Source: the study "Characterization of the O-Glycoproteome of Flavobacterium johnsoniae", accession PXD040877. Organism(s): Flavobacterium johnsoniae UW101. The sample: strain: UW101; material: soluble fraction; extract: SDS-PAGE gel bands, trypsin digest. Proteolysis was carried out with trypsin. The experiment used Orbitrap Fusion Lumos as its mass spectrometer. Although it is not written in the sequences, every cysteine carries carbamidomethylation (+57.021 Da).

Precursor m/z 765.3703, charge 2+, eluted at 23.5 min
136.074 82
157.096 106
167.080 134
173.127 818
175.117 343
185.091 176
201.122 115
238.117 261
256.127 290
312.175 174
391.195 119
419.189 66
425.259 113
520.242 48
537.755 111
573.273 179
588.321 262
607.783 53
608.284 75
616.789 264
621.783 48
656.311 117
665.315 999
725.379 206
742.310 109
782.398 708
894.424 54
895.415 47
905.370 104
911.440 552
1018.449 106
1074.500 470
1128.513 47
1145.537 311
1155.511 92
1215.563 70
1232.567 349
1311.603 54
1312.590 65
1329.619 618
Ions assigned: 136.074 (imm Y); 157.096 (internal PS-CO); 167.080 (internal PS-H2O); 173.127 (a2); 175.117 (y1); 185.091 (internal PS); 201.122 (b2); 238.117 (internal PSA-H2O); 256.127 (internal PSA); 312.175 (y2); 419.189 (internal PSAY); 425.259 (y3); 537.755 (y8++); 573.273 (y9++); 588.321 (y4); 607.783 (y10-H2O++); 608.284 (y10-H2O++ iso1); 616.789 (y10++); 656.311 (y11-H2O++); 665.315 (y11++); 725.379 (y5); 782.398 (y6); 911.440 (y7); 1074.500 (y8); 1128.513 (y9-NH3); 1145.537 (y9); 1232.567 (y10); 1311.603 (y11-H2O); 1312.590 (y11-NH3); 1329.619 (y11)
Best hit: TVPSAYEGHYLHR, confident, 99%
Modifications: none
Chemical formula: C69H100N20O20
Error: -10.6 ppm
Explained intensity: 91%
Bond coverage: 11 of 12
Taxon: Flavobacterium johnsoniae
Order not fixed by the main ion series: T1-V2